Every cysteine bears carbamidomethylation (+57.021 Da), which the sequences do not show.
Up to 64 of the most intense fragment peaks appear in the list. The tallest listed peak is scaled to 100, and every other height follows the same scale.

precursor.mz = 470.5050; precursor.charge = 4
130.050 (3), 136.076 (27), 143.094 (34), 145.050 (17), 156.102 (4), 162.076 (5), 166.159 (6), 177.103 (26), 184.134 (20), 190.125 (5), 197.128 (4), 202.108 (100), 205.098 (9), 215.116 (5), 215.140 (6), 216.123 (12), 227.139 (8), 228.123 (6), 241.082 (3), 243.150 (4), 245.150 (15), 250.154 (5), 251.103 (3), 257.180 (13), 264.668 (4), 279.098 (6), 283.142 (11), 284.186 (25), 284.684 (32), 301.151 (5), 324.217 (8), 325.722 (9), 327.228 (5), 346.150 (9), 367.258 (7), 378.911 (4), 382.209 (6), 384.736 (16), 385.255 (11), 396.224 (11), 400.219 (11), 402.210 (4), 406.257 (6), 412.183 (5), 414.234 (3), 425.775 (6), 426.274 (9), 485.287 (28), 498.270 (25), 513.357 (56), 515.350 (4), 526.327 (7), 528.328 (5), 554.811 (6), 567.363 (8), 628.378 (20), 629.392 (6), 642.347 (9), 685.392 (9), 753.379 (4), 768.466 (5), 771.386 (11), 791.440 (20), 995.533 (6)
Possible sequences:
1. DGKVLEELGFYDPIRK 0.99
PTMs: none | Elemental formula: C86H135N21O26 | Calculated mass: 1877.9887 Da | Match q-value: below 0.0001 | Protein match: Small ribosomal subunit protein bS16c (rps16, D1J702)
Assignments: y(4) = 513.36, y(4)++ = 257.18, y(5) = 628.38, y(6) = 791.44, y(6)++ = 396.22, y(8) = 995.53, y(8)++ = 498.27, y(9)++ = 554.81, b(3) = 301.15, b(4) = 400.22, b(6) = 642.35, b(7) = 771.39, b(3)-H2O = 283.14, b(4)-H2O = 382.21, b(7)-H2O = 753.38, Y immonium = 136.08

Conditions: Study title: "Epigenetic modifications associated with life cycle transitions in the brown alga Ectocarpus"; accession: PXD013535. The sample comes from Ectocarpus siliculosus. Protease used: trypsin. Instrument: Q Exactive HF-X; fragmentation: HCD.